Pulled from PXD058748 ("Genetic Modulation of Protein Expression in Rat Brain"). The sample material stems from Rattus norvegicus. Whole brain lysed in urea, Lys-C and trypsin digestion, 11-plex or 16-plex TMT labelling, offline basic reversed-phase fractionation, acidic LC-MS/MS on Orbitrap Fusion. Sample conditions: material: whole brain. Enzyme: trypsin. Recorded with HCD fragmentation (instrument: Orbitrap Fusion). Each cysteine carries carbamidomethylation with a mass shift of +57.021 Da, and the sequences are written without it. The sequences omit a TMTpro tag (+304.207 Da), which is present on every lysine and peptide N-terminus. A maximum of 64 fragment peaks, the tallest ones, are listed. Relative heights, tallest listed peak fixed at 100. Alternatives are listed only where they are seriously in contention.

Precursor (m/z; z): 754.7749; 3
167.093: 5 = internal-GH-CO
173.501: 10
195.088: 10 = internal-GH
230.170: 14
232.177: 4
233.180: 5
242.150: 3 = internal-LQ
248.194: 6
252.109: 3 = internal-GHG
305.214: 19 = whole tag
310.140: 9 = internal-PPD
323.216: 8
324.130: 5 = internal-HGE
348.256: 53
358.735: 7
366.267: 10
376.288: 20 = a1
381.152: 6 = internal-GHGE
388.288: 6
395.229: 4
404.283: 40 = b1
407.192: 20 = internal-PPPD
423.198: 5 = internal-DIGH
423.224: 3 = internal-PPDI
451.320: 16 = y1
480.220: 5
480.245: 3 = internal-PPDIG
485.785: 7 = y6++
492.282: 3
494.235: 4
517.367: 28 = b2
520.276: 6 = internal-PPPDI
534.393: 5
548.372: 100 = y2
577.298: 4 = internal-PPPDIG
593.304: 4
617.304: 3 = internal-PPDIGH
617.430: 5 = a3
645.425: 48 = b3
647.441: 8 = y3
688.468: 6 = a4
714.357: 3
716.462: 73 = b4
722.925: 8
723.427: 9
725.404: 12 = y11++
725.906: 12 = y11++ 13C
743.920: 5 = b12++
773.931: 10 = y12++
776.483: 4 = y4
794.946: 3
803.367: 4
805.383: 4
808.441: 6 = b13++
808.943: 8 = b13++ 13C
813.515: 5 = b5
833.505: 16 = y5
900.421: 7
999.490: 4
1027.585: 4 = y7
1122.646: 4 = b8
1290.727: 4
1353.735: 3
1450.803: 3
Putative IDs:
1. VLQAPPPDIGHGEVPK 99%
PTMs: only the fixed ones
Calculated mass: 2261.3029 Da
Precursor error: -0.0 ppm
Bond coverage: 13 of 15
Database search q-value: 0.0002
Observed mass: 2261.303 Da